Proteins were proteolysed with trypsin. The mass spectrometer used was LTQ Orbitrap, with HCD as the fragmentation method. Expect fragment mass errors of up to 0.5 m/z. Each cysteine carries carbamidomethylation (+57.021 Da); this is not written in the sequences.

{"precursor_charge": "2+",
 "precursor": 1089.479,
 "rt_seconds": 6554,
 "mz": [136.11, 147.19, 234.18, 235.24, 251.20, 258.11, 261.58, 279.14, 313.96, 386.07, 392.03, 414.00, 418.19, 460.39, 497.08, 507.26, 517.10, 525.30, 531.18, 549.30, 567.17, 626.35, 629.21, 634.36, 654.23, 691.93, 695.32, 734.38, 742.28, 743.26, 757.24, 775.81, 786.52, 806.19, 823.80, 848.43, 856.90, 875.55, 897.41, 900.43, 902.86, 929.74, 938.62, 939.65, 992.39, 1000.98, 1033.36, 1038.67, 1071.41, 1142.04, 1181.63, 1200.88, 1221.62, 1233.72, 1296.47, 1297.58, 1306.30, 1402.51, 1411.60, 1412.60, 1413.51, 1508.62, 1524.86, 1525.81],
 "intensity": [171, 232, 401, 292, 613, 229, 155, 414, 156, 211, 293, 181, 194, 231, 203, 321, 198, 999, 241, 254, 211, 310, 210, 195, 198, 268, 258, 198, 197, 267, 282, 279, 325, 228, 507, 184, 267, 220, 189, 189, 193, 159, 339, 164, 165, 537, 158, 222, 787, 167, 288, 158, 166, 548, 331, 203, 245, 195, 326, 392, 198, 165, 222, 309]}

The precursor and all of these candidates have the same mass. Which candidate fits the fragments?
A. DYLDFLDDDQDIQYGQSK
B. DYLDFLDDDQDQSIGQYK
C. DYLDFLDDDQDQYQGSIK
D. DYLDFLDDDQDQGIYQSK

Candidate D: DYLDFLDDDQDQGIYQSK. Looking at matched b and y ions, we get 12 for A, 12 for B, 12 for C and 14 for D.

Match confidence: 99%
Assignments: 525.30 = y4 | 251.20 = a2 | 279.14 = b2 | 234.18 = y2 | 938.62 = y8 | 1296.47 = y11 | 1411.60 = y12 | 507.26 = b4 | 626.35 = a5 | 392.03 = b3 | 1181.63 = y10 | 695.32 = y6 | 147.19 = y1 | 1524.86 = y13 | 1297.58 = y11 isotope | 654.23 = b5 | 136.11 = imm. Y | 939.65 = y8 isotope